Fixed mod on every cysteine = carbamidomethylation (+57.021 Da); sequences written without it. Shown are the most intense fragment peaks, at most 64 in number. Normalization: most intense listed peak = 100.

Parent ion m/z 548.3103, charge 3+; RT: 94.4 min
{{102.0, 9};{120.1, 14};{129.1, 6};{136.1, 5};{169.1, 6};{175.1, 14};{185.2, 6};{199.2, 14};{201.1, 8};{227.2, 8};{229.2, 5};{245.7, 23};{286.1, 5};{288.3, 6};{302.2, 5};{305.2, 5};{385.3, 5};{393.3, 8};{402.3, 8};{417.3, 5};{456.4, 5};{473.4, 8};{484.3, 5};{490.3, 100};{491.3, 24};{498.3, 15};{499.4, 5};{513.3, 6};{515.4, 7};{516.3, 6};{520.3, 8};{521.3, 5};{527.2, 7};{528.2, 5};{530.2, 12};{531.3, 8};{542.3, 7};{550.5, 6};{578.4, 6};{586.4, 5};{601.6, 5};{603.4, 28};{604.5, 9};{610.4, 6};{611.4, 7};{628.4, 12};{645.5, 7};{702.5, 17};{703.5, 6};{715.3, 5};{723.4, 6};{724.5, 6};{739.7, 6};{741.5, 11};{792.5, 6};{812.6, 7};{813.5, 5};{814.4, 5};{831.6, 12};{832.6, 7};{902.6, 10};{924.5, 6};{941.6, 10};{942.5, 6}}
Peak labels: y1 = 175.1, y3 = 393.3, y4 = 490.3, y4++ = 245.7, y5 = 603.4, y6 = 702.5, y7 = 831.6, y8 = 902.6, y11++ = 601.6, b2 = 227.2, b6 = 628.4, b7 = 741.5, b8 = 812.6, b9 = 941.6, y4-NH3 = 473.4, y5-NH3 = 586.4, b6-H2O = 610.4, b6-NH3 = 611.4, b9-NH3 = 924.5, a2 = 199.2, imm(F) = 120.1, y4 iso1 = 491.3, y5 iso1 = 604.5, y6 iso1 = 703.5, y7 iso1 = 832.6, b9 iso1 = 942.5
Sequences that fit: {"LLTNADIAEVLPAFR": "very high"}
Formula: C75H123N19O22
Monoisotopic mass: 1641.9090 Da
Share of listed intensity explained: 61%

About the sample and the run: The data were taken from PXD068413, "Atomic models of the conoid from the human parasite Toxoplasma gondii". Biological source: Toxoplasma gondii. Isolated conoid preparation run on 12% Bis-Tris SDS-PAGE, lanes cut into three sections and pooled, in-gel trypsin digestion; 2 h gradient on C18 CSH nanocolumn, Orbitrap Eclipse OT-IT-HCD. Proteolysis: trypsin. The instrument in this experiment was Orbitrap Eclipse. MS2 resolution: low (0.5 m/z tolerance).